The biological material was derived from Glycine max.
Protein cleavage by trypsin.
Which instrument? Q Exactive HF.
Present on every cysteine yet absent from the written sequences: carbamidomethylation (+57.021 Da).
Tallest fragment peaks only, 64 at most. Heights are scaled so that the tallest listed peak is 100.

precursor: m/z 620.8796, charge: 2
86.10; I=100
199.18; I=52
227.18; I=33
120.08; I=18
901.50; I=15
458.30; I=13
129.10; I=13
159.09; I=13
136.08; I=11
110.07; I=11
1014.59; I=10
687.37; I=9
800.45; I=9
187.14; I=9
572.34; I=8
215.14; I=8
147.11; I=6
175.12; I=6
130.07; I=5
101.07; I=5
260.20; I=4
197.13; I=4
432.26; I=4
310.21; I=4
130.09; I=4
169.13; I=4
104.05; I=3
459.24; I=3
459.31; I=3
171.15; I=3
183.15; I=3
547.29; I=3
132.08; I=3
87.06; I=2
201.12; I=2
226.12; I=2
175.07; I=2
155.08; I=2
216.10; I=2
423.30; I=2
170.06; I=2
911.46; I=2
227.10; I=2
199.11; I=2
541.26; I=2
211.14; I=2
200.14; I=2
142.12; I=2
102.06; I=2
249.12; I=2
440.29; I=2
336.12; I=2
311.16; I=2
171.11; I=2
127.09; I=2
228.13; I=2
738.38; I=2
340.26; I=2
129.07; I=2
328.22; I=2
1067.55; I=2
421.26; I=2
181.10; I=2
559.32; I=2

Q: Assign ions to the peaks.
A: 147.11: y1; 260.20: y2; 458.30: y4; 572.34: y5; 687.37: y6; 800.45: y7; 901.50: y8; 1014.59: y9; 227.18: b2; 340.26: b3; 129.10: y1-H2O; 130.09: y1-NH3; 440.29: y4-H2O; 423.30: b4-H2O; 199.18: a2; 171.11: PT-CO internal; 181.10: PT-H2O internal; 187.14: LT-CO internal; 197.13: LT-H2O internal; 199.11: PT internal; 215.14: LT internal; 310.21: LLT-H2O internal; 328.22: LLT internal; 86.10: imm. L/I; 87.06: imm. N

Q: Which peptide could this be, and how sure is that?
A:
1. LLLTIDNPTLK	confident, 99%